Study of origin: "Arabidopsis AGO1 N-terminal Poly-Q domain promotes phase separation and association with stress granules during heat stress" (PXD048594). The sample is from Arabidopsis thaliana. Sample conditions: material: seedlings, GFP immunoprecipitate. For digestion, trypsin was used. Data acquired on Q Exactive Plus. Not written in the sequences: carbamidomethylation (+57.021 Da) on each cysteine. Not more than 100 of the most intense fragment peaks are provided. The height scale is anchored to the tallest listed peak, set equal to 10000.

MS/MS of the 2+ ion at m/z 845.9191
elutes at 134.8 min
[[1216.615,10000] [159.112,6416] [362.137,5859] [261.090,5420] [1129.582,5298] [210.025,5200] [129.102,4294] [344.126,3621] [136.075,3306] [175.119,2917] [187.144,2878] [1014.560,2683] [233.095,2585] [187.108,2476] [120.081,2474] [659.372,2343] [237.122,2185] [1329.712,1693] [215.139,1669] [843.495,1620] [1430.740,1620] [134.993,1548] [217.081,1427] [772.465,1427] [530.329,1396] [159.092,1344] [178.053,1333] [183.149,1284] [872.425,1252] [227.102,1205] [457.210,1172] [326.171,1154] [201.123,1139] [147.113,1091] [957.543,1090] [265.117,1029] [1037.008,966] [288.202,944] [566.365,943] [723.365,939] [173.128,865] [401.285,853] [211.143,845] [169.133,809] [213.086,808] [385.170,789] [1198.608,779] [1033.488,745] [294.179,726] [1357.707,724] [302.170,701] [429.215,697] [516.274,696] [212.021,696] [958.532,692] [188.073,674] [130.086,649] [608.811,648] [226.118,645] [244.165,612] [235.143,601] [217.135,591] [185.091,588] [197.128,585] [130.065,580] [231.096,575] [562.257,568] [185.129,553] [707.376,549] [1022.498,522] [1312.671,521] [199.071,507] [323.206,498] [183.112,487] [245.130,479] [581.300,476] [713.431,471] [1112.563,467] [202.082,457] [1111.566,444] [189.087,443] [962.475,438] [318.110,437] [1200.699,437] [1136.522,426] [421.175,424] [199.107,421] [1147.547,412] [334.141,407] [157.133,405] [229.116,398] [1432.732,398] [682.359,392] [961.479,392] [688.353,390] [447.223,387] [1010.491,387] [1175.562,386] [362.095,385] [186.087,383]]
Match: METLSN[Deamidated]GNAIEELLR 50% or METLSN[Deamidated]GNALEELLR 50%
Precursor neutral mass: 1689.824 Da
Labelled peaks under the best match: y1 = 175.119, y2 = 288.202, y3 = 401.285, y4 = 530.329, y5 = 659.372, y7 = 843.495, y8 = 957.543, y9 = 1014.560, y10 = 1129.582, y11 = 1216.615, y11 2+ = 608.811, y12 = 1329.712, y13 = 1430.740, b2 = 261.090, b3 = 362.137, b5 = 562.257, y10-H2O = 1111.566, y10-NH3 = 1112.563, y11-H2O = 1198.608, y12-NH3 = 1312.671, b3-H2O = 344.126, b4-H2O = 457.210, a2 = 233.095, a3 = 334.141, int AI-CO = 157.133, int LS-CO = 173.128, int LS-H2O = 183.112, int AI = 185.129, int NA = 186.087, int TL-CO = 187.144, int TL-H2O = 197.128, int LS = 201.123, int ET-H2O = 213.086, int TL = 215.139, int ET = 231.096, int TLS = 302.170